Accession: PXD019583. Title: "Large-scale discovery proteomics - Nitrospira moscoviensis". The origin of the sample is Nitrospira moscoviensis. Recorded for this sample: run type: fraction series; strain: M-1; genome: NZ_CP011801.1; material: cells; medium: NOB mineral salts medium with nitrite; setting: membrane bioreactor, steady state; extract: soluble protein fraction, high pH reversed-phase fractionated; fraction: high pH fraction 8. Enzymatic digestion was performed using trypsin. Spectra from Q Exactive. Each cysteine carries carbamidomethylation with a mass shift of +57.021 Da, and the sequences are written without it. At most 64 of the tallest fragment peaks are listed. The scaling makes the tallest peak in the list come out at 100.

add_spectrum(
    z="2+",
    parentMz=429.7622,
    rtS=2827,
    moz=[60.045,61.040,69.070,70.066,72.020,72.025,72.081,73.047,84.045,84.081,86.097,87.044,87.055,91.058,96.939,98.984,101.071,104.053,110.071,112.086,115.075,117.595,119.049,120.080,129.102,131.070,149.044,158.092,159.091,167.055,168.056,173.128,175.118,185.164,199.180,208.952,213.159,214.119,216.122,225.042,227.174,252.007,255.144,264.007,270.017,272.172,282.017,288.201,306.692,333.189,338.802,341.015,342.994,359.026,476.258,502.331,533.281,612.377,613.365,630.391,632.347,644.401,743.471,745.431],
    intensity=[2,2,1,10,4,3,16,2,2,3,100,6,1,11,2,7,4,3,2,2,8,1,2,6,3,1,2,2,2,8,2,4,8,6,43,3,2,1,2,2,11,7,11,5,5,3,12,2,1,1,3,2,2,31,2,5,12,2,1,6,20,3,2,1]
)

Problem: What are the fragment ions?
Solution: {"imm P": 70.066, "imm V": 72.081, "imm L/I": 86.097, "imm R-NH3": 112.086, "imm F": 120.080, "y1-NH3": 158.092, "y1": 175.118, "internal IV-CO": 185.164, "a2": 199.180, "internal IV": 213.159, "internal VGG": 214.119, "b2": 227.174, "y2-NH3": 255.144, "y2": 272.172, "y4": 476.258, "y5": 533.281, "y6": 632.347, "y7": 745.431}

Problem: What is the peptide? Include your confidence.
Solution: LIVGGFPR, probability 99%